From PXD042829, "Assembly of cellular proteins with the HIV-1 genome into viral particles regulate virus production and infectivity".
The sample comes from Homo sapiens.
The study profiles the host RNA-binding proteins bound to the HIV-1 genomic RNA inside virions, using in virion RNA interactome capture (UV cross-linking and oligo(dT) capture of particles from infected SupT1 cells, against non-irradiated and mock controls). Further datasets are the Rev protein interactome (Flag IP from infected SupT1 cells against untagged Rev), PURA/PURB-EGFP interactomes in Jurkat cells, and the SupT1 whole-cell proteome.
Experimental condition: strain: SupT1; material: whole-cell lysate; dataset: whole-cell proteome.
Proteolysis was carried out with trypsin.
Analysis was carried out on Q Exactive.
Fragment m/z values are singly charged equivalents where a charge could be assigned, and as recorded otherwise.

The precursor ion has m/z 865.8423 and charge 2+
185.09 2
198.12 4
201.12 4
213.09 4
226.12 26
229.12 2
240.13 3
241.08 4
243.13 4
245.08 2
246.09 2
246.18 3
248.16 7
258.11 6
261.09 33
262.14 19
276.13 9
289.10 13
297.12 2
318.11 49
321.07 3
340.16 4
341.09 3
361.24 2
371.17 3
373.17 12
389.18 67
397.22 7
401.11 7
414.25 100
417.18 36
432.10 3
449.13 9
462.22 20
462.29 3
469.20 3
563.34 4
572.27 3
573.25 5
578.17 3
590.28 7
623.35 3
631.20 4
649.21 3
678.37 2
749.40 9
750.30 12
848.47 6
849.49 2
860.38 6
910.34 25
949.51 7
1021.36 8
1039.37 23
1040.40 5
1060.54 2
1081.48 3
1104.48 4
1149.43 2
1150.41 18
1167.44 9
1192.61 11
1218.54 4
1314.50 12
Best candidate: YN(-17.03)GVFQEC(+57.02)C(+57.02)QAEDK
Match confidence: 0.70
Other possibilities: none of these (prob. 0.30)
Peak assignments:
- int ED, 245.08
- int QE, 258.11
- b2, 261.09
- y2, 262.14
- int FQ, 276.13
- int C(+57.02)Q, 289.10
- b3, 318.11
- int C(+57.02)C(+57.02), 321.07
- y3-H2O, 373.17
- a4, 389.18
- b4, 417.18
- int C(+57.02)C(+57.02)Q, 449.13
- y4, 462.22
- y5-H2O, 572.27
- y5-NH3, 573.25
- int QEC(+57.02)C(+57.02), 578.17
- y5, 590.28
- y6, 750.30
- y7, 910.34
- y8-H2O, 1021.36
- y8, 1039.37
- y9-H2O, 1149.43
- y9-NH3, 1150.41
- y9, 1167.44
- y10, 1314.50